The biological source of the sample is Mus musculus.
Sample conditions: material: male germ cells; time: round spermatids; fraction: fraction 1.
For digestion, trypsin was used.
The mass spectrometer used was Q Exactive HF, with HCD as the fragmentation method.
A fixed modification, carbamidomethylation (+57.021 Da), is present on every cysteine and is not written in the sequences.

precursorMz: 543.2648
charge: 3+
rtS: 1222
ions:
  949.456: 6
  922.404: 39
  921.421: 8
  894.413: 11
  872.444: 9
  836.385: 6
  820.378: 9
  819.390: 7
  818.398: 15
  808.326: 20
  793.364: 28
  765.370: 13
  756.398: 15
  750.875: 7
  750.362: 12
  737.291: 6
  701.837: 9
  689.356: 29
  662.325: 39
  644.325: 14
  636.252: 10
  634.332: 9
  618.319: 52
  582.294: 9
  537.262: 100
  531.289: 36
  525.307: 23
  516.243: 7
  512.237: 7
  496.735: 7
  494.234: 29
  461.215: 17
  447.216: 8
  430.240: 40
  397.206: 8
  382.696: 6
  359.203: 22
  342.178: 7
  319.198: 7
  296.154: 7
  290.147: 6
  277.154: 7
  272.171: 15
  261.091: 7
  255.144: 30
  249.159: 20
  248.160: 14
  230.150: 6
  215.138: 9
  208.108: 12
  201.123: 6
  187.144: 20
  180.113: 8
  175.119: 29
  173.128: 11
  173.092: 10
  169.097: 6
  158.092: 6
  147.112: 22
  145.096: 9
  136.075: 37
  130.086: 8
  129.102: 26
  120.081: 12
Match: QPERPAMEASTASPR
Confidence: 90%
Modified residues: none
Observed mass: 1626.773 Da
Order not fixed by the main ion series: E3-M7
Assigned peaks: 145.096 -> TA-CO internal, 158.092 -> y(1)-NH3, 169.097 -> PA internal, 173.092 -> TA internal, 175.119 -> y(1), 208.108 -> b(2)-H2O, 255.144 -> y(2)-NH3, 261.091 -> ME internal, 272.171 -> y(2), 342.178 -> y(3)-NH3, 359.203 -> y(3), 430.240 -> y(4), 461.215 -> b(8)-H2O(2+), 494.234 -> b(4)-NH3, 496.735 -> b(9)-H2O(2+), 531.289 -> y(5), 537.262 -> precursor-H2O(3+), 618.319 -> y(6), 662.325 -> b(6)-NH3, 689.356 -> y(7), 701.837 -> y(13)(2+), 750.362 -> y(14)(2+), 793.364 -> b(7)-NH3, 818.398 -> y(8), 921.421 -> b(8)-H2O, 922.404 -> b(8)-NH3